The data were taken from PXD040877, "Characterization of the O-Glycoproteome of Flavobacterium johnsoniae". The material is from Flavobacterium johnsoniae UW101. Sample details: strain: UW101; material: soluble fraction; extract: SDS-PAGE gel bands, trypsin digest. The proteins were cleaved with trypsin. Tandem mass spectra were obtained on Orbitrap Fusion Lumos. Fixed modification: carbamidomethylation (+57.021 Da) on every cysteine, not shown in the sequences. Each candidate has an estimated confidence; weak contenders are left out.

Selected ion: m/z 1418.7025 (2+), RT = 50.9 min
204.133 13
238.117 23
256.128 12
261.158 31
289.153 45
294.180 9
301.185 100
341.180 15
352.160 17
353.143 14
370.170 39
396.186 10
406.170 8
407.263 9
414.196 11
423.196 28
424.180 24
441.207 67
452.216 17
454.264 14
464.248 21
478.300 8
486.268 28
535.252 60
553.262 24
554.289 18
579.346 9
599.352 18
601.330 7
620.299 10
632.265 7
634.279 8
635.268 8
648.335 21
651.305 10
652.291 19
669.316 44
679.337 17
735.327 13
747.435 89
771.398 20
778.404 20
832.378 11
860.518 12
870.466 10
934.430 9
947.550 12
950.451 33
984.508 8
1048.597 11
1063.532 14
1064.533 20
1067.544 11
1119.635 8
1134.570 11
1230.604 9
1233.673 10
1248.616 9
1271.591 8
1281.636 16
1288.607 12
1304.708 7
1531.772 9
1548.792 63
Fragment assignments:
m/z 204.133: y2
m/z 301.185: y3
m/z 464.248: y4
m/z 679.337: y6
m/z 778.404: y7
m/z 950.451: y9
m/z 1063.532: y10
m/z 1134.570: y11
m/z 1281.636: y12
m/z 1548.792: y15
m/z 256.128: b2
m/z 370.170: b3
m/z 441.207: b4
m/z 554.289: b5
m/z 669.316: b6
m/z 832.378: b7
m/z 1288.607: b11
m/z 1531.772: y15-NH3
m/z 238.117: b2-H2O
m/z 352.160: b3-H2O
m/z 353.143: b3-NH3
m/z 423.196: b4-H2O
m/z 424.180: b4-NH3
m/z 651.305: b6-H2O
m/z 652.291: b6-NH3
m/z 1271.591: b11-NH3
m/z 261.158: internal IF
m/z 414.196: internal NALD
m/z 486.268: internal PGIFA
m/z 599.352: internal PGIFAI
Peptide: (ac)-VNNALDYQTNIPGIFAIGDVNTYPGK
Confidence: 70%
Neutral mass: 2835.390 Da